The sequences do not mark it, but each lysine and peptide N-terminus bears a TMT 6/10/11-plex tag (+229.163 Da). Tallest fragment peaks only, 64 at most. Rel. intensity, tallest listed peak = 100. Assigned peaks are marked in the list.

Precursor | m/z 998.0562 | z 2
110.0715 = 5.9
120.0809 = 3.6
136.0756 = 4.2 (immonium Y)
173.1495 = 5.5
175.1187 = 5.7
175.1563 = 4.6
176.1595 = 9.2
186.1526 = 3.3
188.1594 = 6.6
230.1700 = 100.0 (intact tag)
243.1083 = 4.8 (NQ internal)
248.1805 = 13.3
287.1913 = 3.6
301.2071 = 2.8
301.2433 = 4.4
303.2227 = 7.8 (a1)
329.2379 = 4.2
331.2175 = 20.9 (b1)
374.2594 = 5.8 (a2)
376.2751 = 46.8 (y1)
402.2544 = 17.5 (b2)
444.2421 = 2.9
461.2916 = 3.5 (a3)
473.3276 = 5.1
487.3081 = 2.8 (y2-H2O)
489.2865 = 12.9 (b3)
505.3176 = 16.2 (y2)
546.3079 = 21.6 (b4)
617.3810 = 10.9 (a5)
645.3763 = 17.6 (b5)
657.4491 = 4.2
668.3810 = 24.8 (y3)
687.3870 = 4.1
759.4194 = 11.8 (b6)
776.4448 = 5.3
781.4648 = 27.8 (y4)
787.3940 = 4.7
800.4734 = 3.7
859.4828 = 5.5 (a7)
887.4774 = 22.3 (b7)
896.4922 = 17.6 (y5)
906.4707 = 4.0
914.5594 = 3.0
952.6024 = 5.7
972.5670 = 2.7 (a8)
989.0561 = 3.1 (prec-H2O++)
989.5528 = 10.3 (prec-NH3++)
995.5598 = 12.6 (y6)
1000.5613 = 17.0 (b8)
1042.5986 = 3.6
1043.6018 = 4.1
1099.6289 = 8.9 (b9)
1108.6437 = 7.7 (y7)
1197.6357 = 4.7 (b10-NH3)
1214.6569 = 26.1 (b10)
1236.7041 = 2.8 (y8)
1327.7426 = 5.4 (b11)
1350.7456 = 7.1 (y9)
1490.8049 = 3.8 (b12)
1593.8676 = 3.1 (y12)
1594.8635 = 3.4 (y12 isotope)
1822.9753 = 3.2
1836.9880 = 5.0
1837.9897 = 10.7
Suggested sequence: TASGVNQLVDIYEK [0.99]
Modified residues: only the fixed ones | Molecular formula: C83[13C]8H149N19[15N]2O28 | Error: -5.6 ppm | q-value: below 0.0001 | Observed mass: 1994.098 Da
Probably mixed in: TQVELLEPPTPALK (2+, m/z 997.60): y4 657.45, b4 687.39, b5 800.47, y7 952.60, b7 1042.60

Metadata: Source organism: Equus caballus. Protease used: trypsin. Mass spectrometer used: Q Exactive HF.